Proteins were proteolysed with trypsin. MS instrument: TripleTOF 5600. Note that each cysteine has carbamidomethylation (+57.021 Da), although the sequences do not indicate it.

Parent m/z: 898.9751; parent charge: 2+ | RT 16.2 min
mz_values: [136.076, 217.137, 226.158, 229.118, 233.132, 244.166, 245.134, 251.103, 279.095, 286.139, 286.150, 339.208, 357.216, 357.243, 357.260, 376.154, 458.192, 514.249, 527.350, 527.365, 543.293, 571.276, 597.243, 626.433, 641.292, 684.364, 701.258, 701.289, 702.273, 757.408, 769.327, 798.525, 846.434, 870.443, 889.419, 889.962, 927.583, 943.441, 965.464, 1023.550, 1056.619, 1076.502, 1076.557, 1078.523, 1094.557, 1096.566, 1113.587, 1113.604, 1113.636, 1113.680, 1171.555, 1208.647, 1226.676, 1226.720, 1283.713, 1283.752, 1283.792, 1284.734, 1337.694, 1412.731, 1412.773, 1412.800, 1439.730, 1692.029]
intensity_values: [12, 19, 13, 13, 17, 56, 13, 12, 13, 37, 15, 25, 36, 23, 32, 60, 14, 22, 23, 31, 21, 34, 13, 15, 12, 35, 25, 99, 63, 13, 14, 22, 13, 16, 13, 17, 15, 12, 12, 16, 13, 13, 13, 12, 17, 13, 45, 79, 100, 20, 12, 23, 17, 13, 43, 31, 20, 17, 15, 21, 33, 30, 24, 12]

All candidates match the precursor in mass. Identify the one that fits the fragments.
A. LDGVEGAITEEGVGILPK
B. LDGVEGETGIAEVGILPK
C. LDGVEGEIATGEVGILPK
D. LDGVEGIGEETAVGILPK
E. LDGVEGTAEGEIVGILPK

D

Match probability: 0.90
Labelled peaks:
- y2, 244.166
- y3, 357.243
- y5, 527.350
- y6, 626.433
- y11, 1113.604
- y12, 1226.720
- y13, 1283.713
- y14, 1412.773
- b2, 229.118
- b3, 286.139
- b5, 514.249
- b6, 571.276
- b7, 684.364
- b12, 1171.555